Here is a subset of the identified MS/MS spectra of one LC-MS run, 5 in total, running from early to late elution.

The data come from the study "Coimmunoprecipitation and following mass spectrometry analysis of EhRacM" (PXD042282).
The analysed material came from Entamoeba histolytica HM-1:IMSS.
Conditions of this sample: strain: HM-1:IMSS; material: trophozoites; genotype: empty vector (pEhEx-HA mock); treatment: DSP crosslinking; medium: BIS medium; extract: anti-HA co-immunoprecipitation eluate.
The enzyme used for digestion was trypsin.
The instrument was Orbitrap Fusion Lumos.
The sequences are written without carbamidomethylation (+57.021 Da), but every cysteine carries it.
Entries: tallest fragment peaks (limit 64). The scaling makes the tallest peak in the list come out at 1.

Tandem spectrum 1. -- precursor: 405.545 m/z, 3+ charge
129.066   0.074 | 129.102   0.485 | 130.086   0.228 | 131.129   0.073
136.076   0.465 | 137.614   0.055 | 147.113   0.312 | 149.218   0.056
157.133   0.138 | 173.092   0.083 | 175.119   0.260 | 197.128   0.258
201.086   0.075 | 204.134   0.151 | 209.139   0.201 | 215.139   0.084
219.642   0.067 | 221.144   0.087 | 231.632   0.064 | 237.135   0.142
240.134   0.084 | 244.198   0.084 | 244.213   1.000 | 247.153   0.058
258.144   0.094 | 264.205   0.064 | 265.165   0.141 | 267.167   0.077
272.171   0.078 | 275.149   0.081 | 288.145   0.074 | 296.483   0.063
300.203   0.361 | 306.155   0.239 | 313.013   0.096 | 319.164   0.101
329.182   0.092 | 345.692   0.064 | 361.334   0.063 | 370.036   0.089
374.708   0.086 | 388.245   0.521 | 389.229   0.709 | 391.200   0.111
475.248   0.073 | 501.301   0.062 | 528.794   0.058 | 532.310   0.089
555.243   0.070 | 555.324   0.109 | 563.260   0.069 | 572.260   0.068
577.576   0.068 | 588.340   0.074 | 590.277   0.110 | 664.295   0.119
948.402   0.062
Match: KM[Oxidation]HVIDGVDGK 85%
Stretches of unproven order: K1-I5, G7-V8
Annotation:
129.066   0.074 "none" | 129.102   0.485 "y1-H2O" | 130.086   0.228 "y1-NH3" | 131.129   0.073 "none"
136.076   0.465 "none" | 137.614   0.055 "none" | 147.113   0.312 "y1" | 149.218   0.056 "none"
157.133   0.138 "none" | 173.092   0.083 "none" | 175.119   0.260 "none" | 197.128   0.258 "none"
201.086   0.075 "none" | 204.134   0.151 "y2" | 209.139   0.201 "none" | 215.139   0.084 "none"
219.642   0.067 "none" | 221.144   0.087 "none" | 231.632   0.064 "none" | 237.135   0.142 "none"
240.134   0.084 "none" | 244.198   0.084 "none" | 244.213   1.000 "none" | 247.153   0.058 "none"
258.144   0.094 "none" | 264.205   0.064 "none" | 265.165   0.141 "none" | 267.167   0.077 "none"
272.171   0.078 "none" | 275.149   0.081 "none" | 288.145   0.074 "none" | 296.483   0.063 "none"
300.203   0.361 "none" | 306.155   0.239 "none" | 313.013   0.096 "none" | 319.164   0.101 "y3"
329.182   0.092 "none" | 345.692   0.064 "none" | 361.334   0.063 "none" | 370.036   0.089 "none"
374.708   0.086 "none" | 388.245   0.521 "none" | 389.229   0.709 "none" | 391.200   0.111 "none"
475.248   0.073 "y5" | 501.301   0.062 "none" | 528.794   0.058 "none" | 532.310   0.089 "none"
555.243   0.070 "none" | 555.324   0.109 "none" | 563.260   0.069 "none" | 572.260   0.068 "y6-H2O"
577.576   0.068 "none" | 588.340   0.074 "none" | 590.277   0.110 "y6" | 664.295   0.119 "none"
948.402   0.062 "none"

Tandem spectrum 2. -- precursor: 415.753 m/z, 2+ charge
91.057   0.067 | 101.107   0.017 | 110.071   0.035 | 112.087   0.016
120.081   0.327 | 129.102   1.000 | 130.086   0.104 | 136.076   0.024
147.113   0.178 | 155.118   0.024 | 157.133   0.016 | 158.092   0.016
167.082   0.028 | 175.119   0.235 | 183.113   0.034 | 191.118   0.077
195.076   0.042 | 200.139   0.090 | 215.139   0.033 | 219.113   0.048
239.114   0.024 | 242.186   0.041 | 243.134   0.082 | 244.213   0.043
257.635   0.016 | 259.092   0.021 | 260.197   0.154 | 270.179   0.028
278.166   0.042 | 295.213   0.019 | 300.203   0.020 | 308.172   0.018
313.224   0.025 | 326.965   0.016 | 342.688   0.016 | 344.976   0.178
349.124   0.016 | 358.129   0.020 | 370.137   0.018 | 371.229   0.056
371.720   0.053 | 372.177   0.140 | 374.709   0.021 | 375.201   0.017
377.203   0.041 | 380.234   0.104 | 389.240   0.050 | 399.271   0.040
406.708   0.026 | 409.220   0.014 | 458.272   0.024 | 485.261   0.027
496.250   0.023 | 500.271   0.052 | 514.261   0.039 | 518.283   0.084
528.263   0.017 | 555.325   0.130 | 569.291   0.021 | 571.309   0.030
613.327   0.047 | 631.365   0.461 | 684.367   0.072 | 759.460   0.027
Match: AKLEELK 95%
Stretches of unproven order: none
Annotation:
91.057   0.067 "none" | 101.107   0.017 "imm(K)" | 110.071   0.035 "none" | 112.087   0.016 "none"
120.081   0.327 "none" | 129.102   1.000 "y1-H2O" | 130.086   0.104 "y1-NH3" | 136.076   0.024 "none"
147.113   0.178 "y1" | 155.118   0.024 "none" | 157.133   0.016 "none" | 158.092   0.016 "none"
167.082   0.028 "none" | 175.119   0.235 "none" | 183.113   0.034 "b2-NH3" | 191.118   0.077 "none"
195.076   0.042 "none" | 200.139   0.090 "b2" | 215.139   0.033 "none" | 219.113   0.048 "none"
239.114   0.024 "none" | 242.186   0.041 "y2-H2O" | 243.134   0.082 "none" | 244.213   0.043 "none"
257.635   0.016 "none" | 259.092   0.021 "none" | 260.197   0.154 "y2" | 270.179   0.028 "none"
278.166   0.042 "none" | 295.213   0.019 "b3-H2O" | 300.203   0.020 "none" | 308.172   0.018 "none"
313.224   0.025 "b3" | 326.965   0.016 "none" | 342.688   0.016 "none" | 344.976   0.178 "none"
349.124   0.016 "none" | 358.129   0.020 "none" | 370.137   0.018 "none" | 371.229   0.056 "y3-H2O"
371.720   0.053 "y6-NH3²⁺" | 372.177   0.140 "internal-LEE" | 374.709   0.021 "none" | 375.201   0.017 "none"
377.203   0.041 "none" | 380.234   0.104 "y6²⁺" | 389.240   0.050 "y3" | 399.271   0.040 "none"
406.708   0.026 "none" | 409.220   0.014 "none" | 458.272   0.024 "none" | 485.261   0.027 "internal-LEEL"
496.250   0.023 "none" | 500.271   0.052 "y4-H2O" | 514.261   0.039 "none" | 518.283   0.084 "y4"
528.263   0.017 "none" | 555.325   0.130 "none" | 569.291   0.021 "none" | 571.309   0.030 "b5"
613.327   0.047 "none" | 631.365   0.461 "y5" | 684.367   0.072 "none" | 759.460   0.027 "y6"

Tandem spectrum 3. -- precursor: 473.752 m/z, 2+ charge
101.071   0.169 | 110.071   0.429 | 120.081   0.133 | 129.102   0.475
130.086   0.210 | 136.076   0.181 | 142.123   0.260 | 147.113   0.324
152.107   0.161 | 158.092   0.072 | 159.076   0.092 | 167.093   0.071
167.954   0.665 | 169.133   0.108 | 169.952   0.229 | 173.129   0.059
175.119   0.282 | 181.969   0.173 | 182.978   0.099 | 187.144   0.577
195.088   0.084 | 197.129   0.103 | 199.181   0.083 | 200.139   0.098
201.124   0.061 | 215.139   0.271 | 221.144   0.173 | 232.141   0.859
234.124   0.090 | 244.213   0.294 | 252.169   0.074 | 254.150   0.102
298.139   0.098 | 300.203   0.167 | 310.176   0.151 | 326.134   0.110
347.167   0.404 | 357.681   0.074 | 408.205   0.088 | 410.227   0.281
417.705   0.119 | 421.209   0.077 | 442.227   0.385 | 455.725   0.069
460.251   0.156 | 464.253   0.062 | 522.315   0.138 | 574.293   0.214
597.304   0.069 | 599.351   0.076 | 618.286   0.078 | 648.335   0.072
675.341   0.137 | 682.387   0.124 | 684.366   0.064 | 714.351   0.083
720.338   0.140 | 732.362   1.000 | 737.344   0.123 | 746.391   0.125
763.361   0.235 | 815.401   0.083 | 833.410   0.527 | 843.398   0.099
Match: ITGKDNNGK 85%
Stretches of unproven order: K4-G8
Annotation:
101.071   0.169 "none" | 110.071   0.429 "none" | 120.081   0.133 "none" | 129.102   0.475 "y1-H2O"
130.086   0.210 "y1-NH3" | 136.076   0.181 "none" | 142.123   0.260 "none" | 147.113   0.324 "y1"
152.107   0.161 "none" | 158.092   0.072 "none" | 159.076   0.092 "none" | 167.093   0.071 "none"
167.954   0.665 "none" | 169.133   0.108 "none" | 169.952   0.229 "none" | 173.129   0.059 "none"
175.119   0.282 "none" | 181.969   0.173 "none" | 182.978   0.099 "none" | 187.144   0.577 "a2"
195.088   0.084 "none" | 197.129   0.103 "b2-H2O" | 199.181   0.083 "none" | 200.139   0.098 "none"
201.124   0.061 "none" | 215.139   0.271 "b2" | 221.144   0.173 "none" | 232.141   0.859 "none"
234.124   0.090 "none" | 244.213   0.294 "none" | 252.169   0.074 "none" | 254.150   0.102 "b3-H2O"
298.139   0.098 "none" | 300.203   0.167 "none" | 310.176   0.151 "none" | 326.134   0.110 "none"
347.167   0.404 "none" | 357.681   0.074 "y7-H2O²⁺" | 408.205   0.088 "y8-H2O²⁺" | 410.227   0.281 "none"
417.705   0.119 "none" | 421.209   0.077 "none" | 442.227   0.385 "none" | 455.725   0.069 "none"
460.251   0.156 "none" | 464.253   0.062 "none" | 522.315   0.138 "none" | 574.293   0.214 "none"
597.304   0.069 "none" | 599.351   0.076 "none" | 618.286   0.078 "none" | 648.335   0.072 "none"
675.341   0.137 "y6" | 682.387   0.124 "none" | 684.366   0.064 "none" | 714.351   0.083 "y7-H2O"
720.338   0.140 "none" | 732.362   1.000 "y7" | 737.344   0.123 "none" | 746.391   0.125 "none"
763.361   0.235 "none" | 815.401   0.083 "y8-H2O" | 833.410   0.527 "y8" | 843.398   0.099 "none"

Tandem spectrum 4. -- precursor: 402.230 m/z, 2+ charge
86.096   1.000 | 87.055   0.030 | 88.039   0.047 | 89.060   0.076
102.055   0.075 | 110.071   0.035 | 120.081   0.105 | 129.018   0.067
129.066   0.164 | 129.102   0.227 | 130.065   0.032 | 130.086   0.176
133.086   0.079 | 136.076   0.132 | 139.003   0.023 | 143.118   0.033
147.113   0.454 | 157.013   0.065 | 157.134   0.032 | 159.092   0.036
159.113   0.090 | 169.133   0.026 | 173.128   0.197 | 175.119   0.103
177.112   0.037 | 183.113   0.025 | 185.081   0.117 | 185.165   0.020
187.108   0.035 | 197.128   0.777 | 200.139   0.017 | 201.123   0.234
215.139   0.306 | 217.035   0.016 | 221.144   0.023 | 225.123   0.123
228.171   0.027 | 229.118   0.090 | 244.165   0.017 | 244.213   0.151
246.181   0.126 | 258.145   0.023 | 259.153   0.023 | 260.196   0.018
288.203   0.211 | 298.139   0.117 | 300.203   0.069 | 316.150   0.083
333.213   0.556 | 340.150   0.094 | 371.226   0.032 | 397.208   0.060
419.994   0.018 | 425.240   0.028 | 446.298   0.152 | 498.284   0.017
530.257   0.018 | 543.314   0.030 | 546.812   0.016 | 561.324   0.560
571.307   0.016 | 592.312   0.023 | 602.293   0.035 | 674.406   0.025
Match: EIDISVK 99%
Stretches of unproven order: none
Annotation:
86.096   1.000 "imm(L/I)" | 87.055   0.030 "none" | 88.039   0.047 "imm(D)" | 89.060   0.076 "none"
102.055   0.075 "a1" | 110.071   0.035 "none" | 120.081   0.105 "none" | 129.018   0.067 "none"
129.066   0.164 "none" | 129.102   0.227 "y1-H2O" | 130.065   0.032 "none" | 130.086   0.176 "y1-NH3"
133.086   0.079 "none" | 136.076   0.132 "none" | 139.003   0.023 "none" | 143.118   0.033 "none"
147.113   0.454 "y1" | 157.013   0.065 "none" | 157.134   0.032 "none" | 159.092   0.036 "none"
159.113   0.090 "internal-SV-CO" | 169.133   0.026 "none" | 173.128   0.197 "internal-IS-CO" | 175.119   0.103 "none"
177.112   0.037 "none" | 183.113   0.025 "internal-IS-H2O" | 185.081   0.117 "none" | 185.165   0.020 "none"
187.108   0.035 "internal-SV" | 197.128   0.777 "none" | 200.139   0.017 "none" | 201.123   0.234 "internal-IS"
215.139   0.306 "a2" | 217.035   0.016 "none" | 221.144   0.023 "none" | 225.123   0.123 "b2-H2O"
228.171   0.027 "y2-H2O" | 229.118   0.090 "internal-ID" | 244.165   0.017 "none" | 244.213   0.151 "none"
246.181   0.126 "y2" | 258.145   0.023 "none" | 259.153   0.023 "none" | 260.196   0.018 "none"
288.203   0.211 "none" | 298.139   0.117 "internal-DIS-H2O" | 300.203   0.069 "none" | 316.150   0.083 "internal-DIS"
333.213   0.556 "y3" | 340.150   0.094 "b3-H2O" | 371.226   0.032 "none" | 397.208   0.060 "none"
419.994   0.018 "none" | 425.240   0.028 "none" | 446.298   0.152 "y4" | 498.284   0.017 "none"
530.257   0.018 "none" | 543.314   0.030 "y5-H2O" | 546.812   0.016 "none" | 561.324   0.560 "y5"
571.307   0.016 "none" | 592.312   0.023 "none" | 602.293   0.035 "none" | 674.406   0.025 "y6"

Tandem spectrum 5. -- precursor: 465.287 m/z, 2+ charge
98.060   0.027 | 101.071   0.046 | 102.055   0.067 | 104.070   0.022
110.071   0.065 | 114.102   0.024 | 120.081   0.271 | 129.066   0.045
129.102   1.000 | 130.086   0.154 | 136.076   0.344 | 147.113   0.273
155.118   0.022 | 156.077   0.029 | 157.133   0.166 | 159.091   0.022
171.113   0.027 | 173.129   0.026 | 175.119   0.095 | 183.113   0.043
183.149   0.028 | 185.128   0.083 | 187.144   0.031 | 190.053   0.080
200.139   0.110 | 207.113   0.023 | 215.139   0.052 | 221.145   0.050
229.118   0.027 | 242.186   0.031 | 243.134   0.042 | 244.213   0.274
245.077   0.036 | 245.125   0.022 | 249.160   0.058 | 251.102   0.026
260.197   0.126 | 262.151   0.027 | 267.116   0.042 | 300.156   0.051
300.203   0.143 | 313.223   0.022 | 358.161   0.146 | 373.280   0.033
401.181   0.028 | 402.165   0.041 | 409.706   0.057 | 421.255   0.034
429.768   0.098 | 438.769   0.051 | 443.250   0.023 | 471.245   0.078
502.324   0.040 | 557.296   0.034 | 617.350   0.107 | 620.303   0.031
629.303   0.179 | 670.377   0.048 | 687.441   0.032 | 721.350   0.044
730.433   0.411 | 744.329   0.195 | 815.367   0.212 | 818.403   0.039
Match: AKLDEILK 90%
Stretches of unproven order: none
Annotation:
98.060   0.027 "none" | 101.071   0.046 "none" | 102.055   0.067 "imm(E)" | 104.070   0.022 "none"
110.071   0.065 "none" | 114.102   0.024 "none" | 120.081   0.271 "none" | 129.066   0.045 "none"
129.102   1.000 "y1-H2O" | 130.086   0.154 "y1-NH3" | 136.076   0.344 "none" | 147.113   0.273 "y1"
155.118   0.022 "none" | 156.077   0.029 "none" | 157.133   0.166 "none" | 159.091   0.022 "none"
171.113   0.027 "none" | 173.129   0.026 "none" | 175.119   0.095 "none" | 183.113   0.043 "b2-NH3"
183.149   0.028 "none" | 185.128   0.083 "none" | 187.144   0.031 "none" | 190.053   0.080 "none"
200.139   0.110 "b2" | 207.113   0.023 "none" | 215.139   0.052 "none" | 221.145   0.050 "none"
229.118   0.027 "none" | 242.186   0.031 "y2-H2O" | 243.134   0.042 "none" | 244.213   0.274 "none"
245.077   0.036 "none" | 245.125   0.022 "none" | 249.160   0.058 "none" | 251.102   0.026 "none"
260.197   0.126 "y2" | 262.151   0.027 "none" | 267.116   0.042 "none" | 300.156   0.051 "none"
300.203   0.143 "none" | 313.223   0.022 "b3" | 358.161   0.146 "internal-LDE" | 373.280   0.033 "y3"
401.181   0.028 "none" | 402.165   0.041 "none" | 409.706   0.057 "none" | 421.255   0.034 "y7-NH3²⁺"
429.768   0.098 "y7²⁺" | 438.769   0.051 "none" | 443.250   0.023 "none" | 471.245   0.078 "internal-LDEI"
502.324   0.040 "y4" | 557.296   0.034 "b5" | 617.350   0.107 "y5" | 620.303   0.031 "none"
629.303   0.179 "none" | 670.377   0.048 "b6" | 687.441   0.032 "none" | 721.350   0.044 "none"
730.433   0.411 "y6" | 744.329   0.195 "none" | 815.367   0.212 "none" | 818.403   0.039 "none"
Likely co-fragmented peptide: IADYGFSR (2+, m/z 464.73): 175.12 -> y1, 185.13 -> b2, 262.15 -> y2, 300.16 -> b3, 629.30 -> y5, 744.33 -> y6, 815.37 -> y7